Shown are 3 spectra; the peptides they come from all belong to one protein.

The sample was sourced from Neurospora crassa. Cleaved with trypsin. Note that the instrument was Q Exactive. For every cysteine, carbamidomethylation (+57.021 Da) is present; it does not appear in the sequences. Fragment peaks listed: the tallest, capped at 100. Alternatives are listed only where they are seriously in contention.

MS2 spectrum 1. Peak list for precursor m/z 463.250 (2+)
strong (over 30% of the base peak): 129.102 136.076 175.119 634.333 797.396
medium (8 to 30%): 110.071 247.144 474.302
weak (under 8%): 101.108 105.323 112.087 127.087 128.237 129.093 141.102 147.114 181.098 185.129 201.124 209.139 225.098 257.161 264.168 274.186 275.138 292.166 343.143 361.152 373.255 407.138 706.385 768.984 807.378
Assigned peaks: a1 101.108, R-NH3 immonium 112.087, Y immonium 136.076, y1 175.119, internal TV 201.124, y2-NH3 257.161, a2 264.168, y2 274.186, b2-NH3 275.138, b2 292.166, internal CTV-H2O 343.143, internal CTV 361.152, y3 373.255, y4 474.302, y5 634.333, y6 797.396
Leading candidate: KYCTVVR, probability 99%

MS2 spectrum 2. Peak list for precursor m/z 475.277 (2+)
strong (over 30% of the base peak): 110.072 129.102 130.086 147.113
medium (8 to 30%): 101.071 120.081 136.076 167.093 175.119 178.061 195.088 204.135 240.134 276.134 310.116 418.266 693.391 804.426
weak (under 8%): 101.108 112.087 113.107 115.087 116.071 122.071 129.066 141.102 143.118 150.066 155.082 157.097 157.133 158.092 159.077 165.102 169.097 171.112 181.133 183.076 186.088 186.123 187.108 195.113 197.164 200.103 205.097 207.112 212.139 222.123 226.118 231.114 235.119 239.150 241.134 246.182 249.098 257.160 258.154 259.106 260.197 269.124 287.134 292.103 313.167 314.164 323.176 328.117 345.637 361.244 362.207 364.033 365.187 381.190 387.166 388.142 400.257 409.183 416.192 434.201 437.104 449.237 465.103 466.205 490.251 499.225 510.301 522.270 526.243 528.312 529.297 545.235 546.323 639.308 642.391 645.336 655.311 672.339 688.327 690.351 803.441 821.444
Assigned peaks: Q immonium 101.071, a1 101.108, F immonium 120.081, y1-H2O 129.102, y1-NH3 130.086, y1 147.113, b2-H2O 239.150, b2-NH3 240.134, b2 257.160, y2 260.197, internal QGT-H2O 269.124, internal QGT 287.134, y3 361.244, y4-H2O 400.257, y4 418.266, internal FQGT 434.201, y5-H2O 528.312, y5-NH3 529.297, y5 546.323, b6-H2O 672.339, b6 690.351, y6 693.391, b7 803.441, y7-NH3 804.426, y7 821.444
Leading candidate: KQFQGTLK, probability 99%

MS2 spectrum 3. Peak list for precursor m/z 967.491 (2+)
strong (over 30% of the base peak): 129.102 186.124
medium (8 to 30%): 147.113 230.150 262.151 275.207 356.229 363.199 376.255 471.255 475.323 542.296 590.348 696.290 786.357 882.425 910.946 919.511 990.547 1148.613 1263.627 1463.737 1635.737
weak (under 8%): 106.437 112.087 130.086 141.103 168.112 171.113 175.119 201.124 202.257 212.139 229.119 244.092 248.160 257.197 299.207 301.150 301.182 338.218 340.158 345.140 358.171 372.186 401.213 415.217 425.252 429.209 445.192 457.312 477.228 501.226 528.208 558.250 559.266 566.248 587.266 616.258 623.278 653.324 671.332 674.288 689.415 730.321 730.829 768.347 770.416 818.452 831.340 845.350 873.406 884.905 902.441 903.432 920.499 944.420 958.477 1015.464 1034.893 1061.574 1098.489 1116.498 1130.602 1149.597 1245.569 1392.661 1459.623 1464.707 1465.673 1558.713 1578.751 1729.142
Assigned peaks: y1-H2O 129.102, y1-NH3 130.086, y1 147.113, b2 171.113, internal GK 186.124, internal VT 201.124, internal TK-H2O 212.139, internal EV 229.119, internal TK 230.150, internal GDA 244.092, y2-H2O 257.197, y2 275.207, b3 299.207, internal KGD 301.150, b4-H2O 338.218, internal DSAA 345.140, b4 356.229, internal GKGD 358.171, internal KGDA 372.186, y3 376.255, internal VDVT 415.217, internal TEVD 445.192, y4-H2O 457.312, b5 471.255, y4 475.323, b6 542.296, y5 590.348, b13 2+ 623.278, b7-H2O 653.324, b7 671.332, y6 689.415, b15 2+ 730.321, b15 2+ isotope 730.829, b8-H2O 768.347, b8 786.357, y7 818.452, b9 873.406, y17 2+ 882.425, y18-NH3 2+ 902.441, y18 2+ 910.946, y8 919.511, b10 944.420, precursor-H2O 2+ 958.477, y9 990.547, b11 1015.464, y10 1061.574, b12-H2O 1098.489, b12 1116.498, y11-H2O 1130.602, y11 1148.613, b13 1245.569, y12 1263.627, y13 1392.661, y14 1463.737, b16 1558.713, y15 1578.751
Leading candidate: IGKGDAEDSAATEVDVTKK, probability 99%

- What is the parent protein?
  Large ribosomal subunit protein uL3 (rpl-3, P59671).

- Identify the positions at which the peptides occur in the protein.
  KYCTVVR (154-160), IGKGDAEDSAATEVDVTKK (286-304), KQFQGTLK (378-385).

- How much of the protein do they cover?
  Coverage: 34 of 392 residues, 9%.